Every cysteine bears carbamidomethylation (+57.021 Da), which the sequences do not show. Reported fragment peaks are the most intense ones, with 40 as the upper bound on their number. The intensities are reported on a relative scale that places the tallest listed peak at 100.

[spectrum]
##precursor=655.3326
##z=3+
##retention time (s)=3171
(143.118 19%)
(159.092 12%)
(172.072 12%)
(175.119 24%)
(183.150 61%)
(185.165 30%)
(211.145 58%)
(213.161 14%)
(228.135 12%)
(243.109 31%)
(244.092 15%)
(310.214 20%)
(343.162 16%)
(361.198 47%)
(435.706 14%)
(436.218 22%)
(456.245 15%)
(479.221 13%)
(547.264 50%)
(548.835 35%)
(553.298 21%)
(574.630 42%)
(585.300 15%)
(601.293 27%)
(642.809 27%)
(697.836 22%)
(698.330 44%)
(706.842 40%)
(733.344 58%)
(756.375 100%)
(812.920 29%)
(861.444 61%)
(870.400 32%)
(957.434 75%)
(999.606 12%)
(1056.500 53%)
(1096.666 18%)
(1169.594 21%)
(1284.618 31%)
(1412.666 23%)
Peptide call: AGNPLVQDIVSHWGEWR (prob. 0.99)
Modifications: none | Mass error: +3.0 ppm | Share of listed intensity explained: 91% | Order not fixed by the main ion series: A1-N3, G14-E15
Labelled peaks:
- imm. W, 159.092
- internal-GN, 172.072
- y1, 175.119
- internal-PL-CO, 183.150
- internal-LV-CO, 185.165
- internal-PL, 211.145
- internal-LV, 213.161
- internal-VQ, 228.135
- b3, 243.109
- internal-QD, 244.092
- internal-PLV, 310.214
- internal-VQD, 343.162
- y2, 361.198
- y6^2+, 435.706
- b5-NH3, 436.218
- internal-LVQD, 456.245
- y7^2+, 479.221
- y4, 547.264
- internal-PLVQD, 553.298
- y14^3+, 574.630
- y9^2+, 585.300
- y10^2+, 642.809
- y11-H2O^2+, 697.836
- y11-NH3^2+, 698.330
- y11^2+, 706.842
- y5, 733.344
- y12^2+, 756.375
- y13^2+, 812.920
- y14^2+, 861.444
- y6, 870.400
- y7, 957.434
- y8, 1056.500
- y9, 1169.594
- y10, 1284.618
- y11, 1412.666

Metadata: The sample was obtained from Burkholderia sp. H5.7(2011). Two Burkholderia strains isolated from uranium-contaminated soil were grown in microcosms with or without uranyl nitrate to study how they cope with uranium stress. Cell proteomes from treated and untreated cultures at day 1, the time of maximum uranium depletion, were compared by label-free shotgun proteomics alongside genome sequencing. The sample: strain: SRS-46; genome: SAMN08567954; material: cells; treatment: uranyl nitrate; dose: 1000 µM uranium; time: 1 day; medium: 4 M medium with 0.04% yeast extract. The proteins had been digested by trypsin. Note that the instrument was Q Exactive.